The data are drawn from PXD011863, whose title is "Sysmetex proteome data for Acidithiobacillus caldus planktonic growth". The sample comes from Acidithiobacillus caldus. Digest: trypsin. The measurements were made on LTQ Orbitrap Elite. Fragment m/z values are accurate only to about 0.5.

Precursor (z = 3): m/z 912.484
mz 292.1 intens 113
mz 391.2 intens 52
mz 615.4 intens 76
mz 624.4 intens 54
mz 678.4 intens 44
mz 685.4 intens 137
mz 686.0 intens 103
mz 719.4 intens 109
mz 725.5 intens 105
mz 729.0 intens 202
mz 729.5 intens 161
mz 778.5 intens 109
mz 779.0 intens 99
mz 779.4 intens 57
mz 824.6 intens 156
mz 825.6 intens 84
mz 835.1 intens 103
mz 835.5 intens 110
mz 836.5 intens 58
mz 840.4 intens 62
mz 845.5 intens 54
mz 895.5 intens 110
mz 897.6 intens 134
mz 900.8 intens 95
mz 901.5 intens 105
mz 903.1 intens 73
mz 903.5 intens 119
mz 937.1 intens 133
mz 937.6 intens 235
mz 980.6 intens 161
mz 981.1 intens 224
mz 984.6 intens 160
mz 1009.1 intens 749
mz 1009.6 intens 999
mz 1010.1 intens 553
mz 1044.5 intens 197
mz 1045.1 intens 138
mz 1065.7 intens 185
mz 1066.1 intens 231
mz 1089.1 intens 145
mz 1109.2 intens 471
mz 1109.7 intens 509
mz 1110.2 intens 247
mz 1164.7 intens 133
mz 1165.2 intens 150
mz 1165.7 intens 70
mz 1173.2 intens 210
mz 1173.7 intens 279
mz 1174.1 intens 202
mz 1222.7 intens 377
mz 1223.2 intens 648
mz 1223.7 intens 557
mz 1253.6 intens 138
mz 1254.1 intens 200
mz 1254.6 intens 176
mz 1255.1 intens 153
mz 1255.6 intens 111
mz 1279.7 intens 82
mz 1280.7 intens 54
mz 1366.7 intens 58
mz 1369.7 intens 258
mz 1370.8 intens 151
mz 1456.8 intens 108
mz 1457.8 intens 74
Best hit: YQVQSLGSGFIVSPDGYIVTAAHVVK (confident, 99%)
Monoisotopic mass: 2734.4330 Da; Matched intensity: 39%; Protein: Probable periplasmic serine endoprotease DegP-like (BAE27_02835, A0A1E7YQD3); Species: Acidithiobacillus caldus; Precursor neutral mass: 2734.430 Da; Residues whose order the peaks leave open: Y1-Q2, G9-F10, P14-Y17, A21-K26
Assignments: [(1009.1, "y20++"), (1109.2, "y22++"), (1222.7, "y24++"), (1369.7, "y13+"), (937.6, "y9+"), (1173.2, "y23++"), (729.0, "y14++"), (1065.7, "y21++"), (980.6, "y19++"), (824.6, "y8+"), (1370.8, "y13+ 13C"), (685.4, "y13++"), (937.1, "y18++"), (903.5, "b9-NH3+"), (292.1, "b2+"), (719.4, "b6+"), (778.5, "y15++"), (1456.8, "y14+"), (725.5, "y7+"), (835.1, "y16++"), (825.6, "y8+ 13C"), (1279.7, "b12+"), (1457.8, "y14+ 13C"), (1366.7, "b13+"), (1280.7, "b12+ 13C"), (845.5, "b8-H2O+"), (624.4, "y6+"), (391.2, "b3+")]